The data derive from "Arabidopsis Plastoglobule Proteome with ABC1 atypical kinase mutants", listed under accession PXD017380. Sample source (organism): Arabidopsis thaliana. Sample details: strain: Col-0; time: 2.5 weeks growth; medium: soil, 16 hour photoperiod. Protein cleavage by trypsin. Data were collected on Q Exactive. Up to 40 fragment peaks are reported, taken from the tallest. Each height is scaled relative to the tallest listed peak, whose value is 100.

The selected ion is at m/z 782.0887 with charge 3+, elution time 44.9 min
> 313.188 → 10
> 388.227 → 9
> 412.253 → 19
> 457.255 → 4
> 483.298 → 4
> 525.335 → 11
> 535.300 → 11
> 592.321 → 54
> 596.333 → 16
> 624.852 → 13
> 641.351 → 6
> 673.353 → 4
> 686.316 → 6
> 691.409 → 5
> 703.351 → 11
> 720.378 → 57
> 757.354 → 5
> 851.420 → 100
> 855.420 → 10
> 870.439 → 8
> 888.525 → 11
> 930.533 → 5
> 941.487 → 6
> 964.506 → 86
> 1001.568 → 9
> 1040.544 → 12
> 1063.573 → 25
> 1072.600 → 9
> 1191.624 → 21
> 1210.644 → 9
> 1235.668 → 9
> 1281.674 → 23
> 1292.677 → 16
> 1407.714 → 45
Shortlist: {"GLAVAIAQNVDTGAVLMQGFVNR": "99%"}
Formula: C102H170N30O31S; Precursor mass error: +3.1 ppm; Backbone bonds with an ion: 13 of 22; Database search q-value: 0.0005; Measured neutral mass: 2343.244 Da
Peak identities:
- y7, 851.420
- y8, 964.506
- y6, 720.378
- y5, 592.321
- y13, 1407.714
- y9, 1063.573
- b14, 1281.674
- y11, 1191.624
- b5, 412.253
- y12, 1292.677
- y4, 535.300
- y6-17, 703.351
- b6, 525.335
- int(IAQ), 313.188
- b13, 1210.644
- y3, 388.227